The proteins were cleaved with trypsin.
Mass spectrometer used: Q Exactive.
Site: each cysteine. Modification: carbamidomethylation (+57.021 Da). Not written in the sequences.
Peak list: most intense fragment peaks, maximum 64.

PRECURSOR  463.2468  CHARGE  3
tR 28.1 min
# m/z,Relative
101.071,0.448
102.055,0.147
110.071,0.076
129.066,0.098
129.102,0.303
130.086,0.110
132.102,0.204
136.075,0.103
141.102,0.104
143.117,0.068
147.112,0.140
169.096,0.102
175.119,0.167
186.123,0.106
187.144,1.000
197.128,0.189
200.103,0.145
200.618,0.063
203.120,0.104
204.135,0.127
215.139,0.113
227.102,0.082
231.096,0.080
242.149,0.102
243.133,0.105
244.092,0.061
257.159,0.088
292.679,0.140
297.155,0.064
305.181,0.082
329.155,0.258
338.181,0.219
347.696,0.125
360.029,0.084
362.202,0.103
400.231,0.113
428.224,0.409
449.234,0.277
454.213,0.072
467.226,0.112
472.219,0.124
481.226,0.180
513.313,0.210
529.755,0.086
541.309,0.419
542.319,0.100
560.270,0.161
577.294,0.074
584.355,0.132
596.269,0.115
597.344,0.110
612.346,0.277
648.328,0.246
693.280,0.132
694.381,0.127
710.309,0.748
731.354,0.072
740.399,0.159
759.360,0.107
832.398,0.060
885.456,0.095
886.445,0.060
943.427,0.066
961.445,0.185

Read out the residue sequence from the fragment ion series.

The 3+ precursor at m/z 463.2468 corresponds to a neutral mass of 1386.719 Da.

In the y series, reading runs from the C-terminus and begins at water plus a proton (19.018):
y1 147.112: +128.094 = K
y2 204.135: +57.023 = G
y3 305.181: +101.046 = T
y4 362.202: +57.021 = G
y5 449.234: +87.032 = S
y6 577.294: +128.060 = Q
y7 648.328: +71.034 = A
Beyond the last y ion, up to the whole peptide (MH+): 739.40 = a gap, not read here

The b ladder begins at 1.007 (a proton) and is read from the N-terminus:
b(n) 329.155: +328.148 = a gap, not read here
b(n) 428.224: +99.069 = V
b(n) 541.309: +113.085 = L/I
b(n) 612.346: +71.037 = A
b(n) 740.399: +128.053 = Q

Partial sequence: [328.148 Da]VLAQAQSGTGK. Each L may be isoleucine.

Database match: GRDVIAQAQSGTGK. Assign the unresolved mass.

GRD weighs 328.150, for the gap of 328.148.
Peptide mass: 1386.722 Da (calculated).

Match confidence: confident, 99%
Matched peaks: 147.11 [y1] | 204.14 [y2] | 305.18 [y3] | 362.20 [y4] | 449.23 [y5] | 577.29 [y6] | 648.33 [y7] | 329.16 [b3] | 428.22 [b4] | 541.31 [b5] | 612.35 [b6] | 740.40 [b7] | 129.10 [y1-H2O] | 130.09 [y1-NH3] | 186.12 [y2-H2O] | 560.27 [y6-NH3] | 759.36 [y8-NH3] | 400.23 [a4] | 513.31 [a5] | 101.07 [imm Q]